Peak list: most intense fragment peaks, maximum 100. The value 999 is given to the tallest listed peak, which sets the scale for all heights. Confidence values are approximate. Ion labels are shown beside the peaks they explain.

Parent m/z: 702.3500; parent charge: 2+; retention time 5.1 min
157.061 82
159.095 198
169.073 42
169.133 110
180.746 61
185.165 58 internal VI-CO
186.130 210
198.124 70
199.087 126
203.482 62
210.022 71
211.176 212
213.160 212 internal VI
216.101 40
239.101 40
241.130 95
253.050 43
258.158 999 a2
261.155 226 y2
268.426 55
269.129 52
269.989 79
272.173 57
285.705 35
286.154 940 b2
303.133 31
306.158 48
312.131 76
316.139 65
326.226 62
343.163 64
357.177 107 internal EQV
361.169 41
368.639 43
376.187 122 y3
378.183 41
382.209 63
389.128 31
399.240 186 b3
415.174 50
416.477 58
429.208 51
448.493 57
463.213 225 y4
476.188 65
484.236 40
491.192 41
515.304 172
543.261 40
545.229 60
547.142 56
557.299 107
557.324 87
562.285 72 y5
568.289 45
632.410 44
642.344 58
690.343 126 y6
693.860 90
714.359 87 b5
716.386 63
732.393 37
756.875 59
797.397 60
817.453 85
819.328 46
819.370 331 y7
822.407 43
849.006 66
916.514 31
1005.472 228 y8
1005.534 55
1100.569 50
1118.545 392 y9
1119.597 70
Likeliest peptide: WVIWEQVSDNK (prob. 99%)
Modifications: none; Error: -1.9 ppm; Share of listed intensity explained: 51%; Backbone bonds with an ion: 8 of 10; Order not fixed by the main ion series: W1-V2, N10-K11

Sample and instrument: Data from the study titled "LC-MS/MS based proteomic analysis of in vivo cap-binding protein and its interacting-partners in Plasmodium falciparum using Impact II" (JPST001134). The sample was obtained from Plasmodium falciparum 3D7. The study asks which Plasmodium falciparum proteins bind the mRNA 5′-cap in vivo, to test whether eIF4E, eIF4A and eIF4G form an eIF4F complex. Native parasite protein extract was bound to m7GTP agarose beads, eluted with m7GTP and analysed by LC-MS/MS, with non-methylated GTP beads as the control. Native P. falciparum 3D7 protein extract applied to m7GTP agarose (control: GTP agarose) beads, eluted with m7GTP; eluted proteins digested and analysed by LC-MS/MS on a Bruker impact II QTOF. Sample details: strain: 3D7. The proteins had been digested by trypsin. Tandem mass spectra were obtained on impact II.